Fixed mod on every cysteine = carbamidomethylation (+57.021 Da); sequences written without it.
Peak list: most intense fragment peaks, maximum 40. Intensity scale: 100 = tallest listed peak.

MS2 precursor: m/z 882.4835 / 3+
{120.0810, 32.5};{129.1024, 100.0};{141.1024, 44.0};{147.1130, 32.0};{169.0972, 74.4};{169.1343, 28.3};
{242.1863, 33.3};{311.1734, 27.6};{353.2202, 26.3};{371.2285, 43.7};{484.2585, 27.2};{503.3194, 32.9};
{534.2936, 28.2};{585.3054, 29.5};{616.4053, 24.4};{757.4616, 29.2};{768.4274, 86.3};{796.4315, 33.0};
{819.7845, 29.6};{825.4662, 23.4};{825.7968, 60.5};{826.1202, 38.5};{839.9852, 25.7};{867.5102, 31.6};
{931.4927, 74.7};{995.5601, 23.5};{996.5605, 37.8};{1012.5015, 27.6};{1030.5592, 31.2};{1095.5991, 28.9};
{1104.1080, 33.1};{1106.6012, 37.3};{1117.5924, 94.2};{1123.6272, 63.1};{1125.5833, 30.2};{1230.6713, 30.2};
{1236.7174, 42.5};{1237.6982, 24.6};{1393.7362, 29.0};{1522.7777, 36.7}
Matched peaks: 147.1130 y1 | 503.3194 y5 | 616.4053 y6 | 867.5102 y8 | 995.5601 y9 | 1123.6272 y10 | 1236.7174 y11 | 839.9852 y15++ | 996.5605 y18++ | 1104.1080 y20++ | 1237.6982 y23++ | 825.4662 y23+++ | 484.2585 b9++ | 129.1024 y1-H2O | 242.1863 y2-H2O | 1106.6012 y10-NH3 | 1095.5991 y20-NH3++ | 311.1734 int. PVN | 825.7968 y23+++ 13C
Possible sequences:
1. [Carbamyl]-KAPVNTAELTDLLIQQNHIGSVIK (good)
2. K[Carbamyl]APVNTAELTDLLIQQNHIGSVIK (speculative)
The site of the modification is ambiguous.
PTMs: carbamylation on the N-terminus
Monoisotopic mass: 2644.4548 Da
Error: -9.9 ppm
Bonds covered: 11 of 23
Source protein: BRCA2 and CDKN1A-interacting protein (BCCIP, Q9P287)
Residues: 84-107
Taxon: Homo sapiens
Residues the ladder does not order: A2-V4, N5-T6, A7-L9, T10-L13, N17-H18, G20-I23

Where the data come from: Species sampled: Homo sapiens. MS/MS fragmentation: HCD.